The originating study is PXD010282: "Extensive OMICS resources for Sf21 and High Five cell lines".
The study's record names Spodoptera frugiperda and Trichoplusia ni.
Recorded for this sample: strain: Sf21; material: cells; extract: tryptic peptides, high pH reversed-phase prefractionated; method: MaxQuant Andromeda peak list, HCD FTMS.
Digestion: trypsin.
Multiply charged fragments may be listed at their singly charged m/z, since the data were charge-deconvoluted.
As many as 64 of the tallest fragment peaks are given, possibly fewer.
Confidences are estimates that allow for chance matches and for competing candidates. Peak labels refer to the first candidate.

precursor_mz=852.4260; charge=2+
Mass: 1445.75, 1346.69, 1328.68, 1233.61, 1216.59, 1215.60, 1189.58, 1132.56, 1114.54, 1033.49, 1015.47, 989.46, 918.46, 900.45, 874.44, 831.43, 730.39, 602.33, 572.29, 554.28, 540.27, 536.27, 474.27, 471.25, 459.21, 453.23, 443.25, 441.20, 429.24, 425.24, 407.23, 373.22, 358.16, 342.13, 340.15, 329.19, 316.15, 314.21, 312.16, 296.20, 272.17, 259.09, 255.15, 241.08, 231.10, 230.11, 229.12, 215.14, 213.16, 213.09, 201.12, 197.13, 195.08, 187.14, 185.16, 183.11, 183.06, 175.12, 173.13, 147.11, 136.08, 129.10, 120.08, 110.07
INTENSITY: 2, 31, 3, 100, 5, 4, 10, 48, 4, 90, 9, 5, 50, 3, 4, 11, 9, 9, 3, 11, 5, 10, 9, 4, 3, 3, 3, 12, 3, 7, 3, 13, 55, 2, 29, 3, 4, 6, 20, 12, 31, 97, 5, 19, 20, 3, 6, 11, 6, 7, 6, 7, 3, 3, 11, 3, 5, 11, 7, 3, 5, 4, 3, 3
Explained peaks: 175.12: y1 | 272.17: y2 | 373.22: y3 | 474.27: y4 | 602.33: y5 | 730.39: y6 | 831.43: y7 | 918.46: y8 | 1033.49: y9 | 1132.56: y10 | 1233.61: y11 | 1346.69: y12 | 1445.75: y13 | 259.09: b2 | 358.16: b3 | 471.25: b4 | 572.29: b5 | 255.15: y2-NH3 | 900.45: y8-H2O | 1015.47: y9-H2O | 1114.54: y10-H2O | 1215.60: y11-H2O | 1216.59: y11-NH3 | 1328.68: y12-H2O | 241.08: b2-H2O | 340.15: b3-H2O | 453.23: b4-H2O | 554.28: b5-H2O | 231.10: a2 | 443.25: a4 | 173.13: internal TV-CO | 183.11: internal TV-H2O | 185.16: internal VI-CO | 187.14: internal IT-CO | 197.13: internal IT-H2O | 201.12: internal TV | 213.16: internal VI | 215.14: internal IT | 229.12: internal EV | 230.11: internal TQ | 296.20: internal VIT-H2O | 314.21: internal VIT | 316.15: internal TVD | 429.24: internal ITVD
Proposed sequence: EEVITVDSTQQTTPR
Confidence: very high
Modified residues: none
Elemental formula: C70H118N20O29
Monoisotopic mass: 1702.8374 Da
Error: +0.1 ppm
Explained intensity: 87%
Bond coverage: 13 of 14
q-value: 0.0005